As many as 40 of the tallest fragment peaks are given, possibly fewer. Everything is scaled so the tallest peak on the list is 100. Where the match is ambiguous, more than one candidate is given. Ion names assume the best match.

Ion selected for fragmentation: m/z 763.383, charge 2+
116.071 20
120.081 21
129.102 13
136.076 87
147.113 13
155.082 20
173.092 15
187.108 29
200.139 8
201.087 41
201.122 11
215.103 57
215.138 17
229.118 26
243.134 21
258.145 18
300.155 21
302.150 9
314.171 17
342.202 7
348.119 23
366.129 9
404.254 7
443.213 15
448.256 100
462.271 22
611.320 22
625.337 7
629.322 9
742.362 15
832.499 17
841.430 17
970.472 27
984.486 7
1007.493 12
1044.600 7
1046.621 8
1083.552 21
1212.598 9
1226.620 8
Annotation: y1 +K at 147.113 | y4 +PGF at 448.256 | y5 +Y at 611.320 | y6 +M at 742.362 | y7 +V at 841.430 | y8 +E at 970.472 | y9 +I at 1083.552 | y10 +E at 1212.598 | b2 +AE(me) at 215.103 | b3 +V at 314.171 | b4 +E at 443.213 | y1-H2O at 129.102 | a2 at 187.108 | internal PG at 155.082 | internal VE-CO at 201.122 | internal E(me)V-CO at 215.138 | internal VE at 229.118 | internal E(me)V at 243.134 | internal PGF at 302.150 | internal VEI at 342.202 | immonium F at 120.081 | immonium Y at 136.076
ID: AE(me)VEIEVMYPGFK (confidence 50%); or AEVE(me)IEVMYPGFK (confidence 35%)
Too few site-determining ions to place the modification firmly.
Protein: Uncharacterized protein YqjE (yqjE, P54542)
Position in protein: 278-290
Precursor neutral mass: 1524.751 Da

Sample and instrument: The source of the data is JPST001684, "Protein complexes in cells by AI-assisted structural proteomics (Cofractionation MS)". The sample was taken from Bacillus subtilis subsp. subtilis str. 168. Recorded for this sample: strain: 168. Proteins were proteolysed with trypsin. These spectra were measured on Q Exactive.